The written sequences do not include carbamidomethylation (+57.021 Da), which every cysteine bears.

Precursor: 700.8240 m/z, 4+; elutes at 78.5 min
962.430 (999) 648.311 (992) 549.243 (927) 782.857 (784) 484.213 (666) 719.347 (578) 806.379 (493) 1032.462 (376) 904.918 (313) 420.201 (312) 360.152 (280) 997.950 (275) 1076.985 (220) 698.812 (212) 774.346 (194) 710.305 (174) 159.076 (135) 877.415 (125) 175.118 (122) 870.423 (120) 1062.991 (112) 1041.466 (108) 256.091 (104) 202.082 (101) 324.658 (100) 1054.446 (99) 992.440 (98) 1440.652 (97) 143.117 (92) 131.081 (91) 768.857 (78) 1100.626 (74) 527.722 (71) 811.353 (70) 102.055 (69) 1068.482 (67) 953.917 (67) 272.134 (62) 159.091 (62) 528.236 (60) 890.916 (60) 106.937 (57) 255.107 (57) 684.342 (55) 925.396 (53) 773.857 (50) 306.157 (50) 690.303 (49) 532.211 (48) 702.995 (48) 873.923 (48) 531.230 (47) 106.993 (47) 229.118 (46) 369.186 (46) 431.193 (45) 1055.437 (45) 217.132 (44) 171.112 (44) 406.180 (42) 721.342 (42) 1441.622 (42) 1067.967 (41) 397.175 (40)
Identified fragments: 175.12 [y1], 306.16 [y2], 420.20 [y3], 549.24 [y4], 648.31 [y5], 324.66 [y5^2+], 719.35 [y6], 806.38 [y7], 877.42 [y8], 992.44 [y9], 873.92 [y15^2+], 272.13 [b2], 369.19 [b3], 484.21 [b4], 710.31 [b6], 811.35 [b7], 406.18 [b7^2+], 925.40 [b8], 1054.45 [b9], 527.72 [b9^2+], 698.81 [b11^2+], 782.86 [b13^2+], 904.92 [b15^2+], 962.43 [b16^2+], 997.95 [b17^2+], 1041.47 [b18^2+], 1076.99 [b19^2+], 531.23 [y4-18], 532.21 [y4-17], 255.11 [b2-17], 397.18 [b7-18^2+], 690.30 [b11-17^2+], 773.86 [b13-18^2+], 774.35 [b13-17^2+], 953.92 [b16-17^2+], 1032.46 [b18-18^2+], 131.08 [internal-AS-28], 143.12 [internal-AV-28], 159.08 [internal-AS], 171.11 [internal-AV], 229.12 [internal-VE], 360.15 [internal-PFD], 431.19 [internal-APFD], 102.06 [immonium E], 159.09 [immonium W]
Leading candidate: DRPDPETNEWRPAPFDASAVENMR (0.99)
Mods: none | Explained intensity: 88% | Backbone bonds with an ion: 18 of 23 | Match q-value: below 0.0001 | Measured neutral mass: 2799.267 Da | Order not fixed by the main ion series: D1-R2, P5-E6, W10-R11, P12-A13, P14-F15

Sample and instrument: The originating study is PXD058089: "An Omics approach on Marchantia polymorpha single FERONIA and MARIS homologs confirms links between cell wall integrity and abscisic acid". Organism: Marchantia polymorpha. Experimental condition: run type: fraction series; material: thallus with rhizoids; pooled conditions: Tak-1, Tak-2, Mpfer-1, Mpmri-1; extract: strong cation exchange fractionation; fraction: SCX fraction 8. The peptides come from proteins digested with trypsin. Setup: Q Exactive Plus, HCD.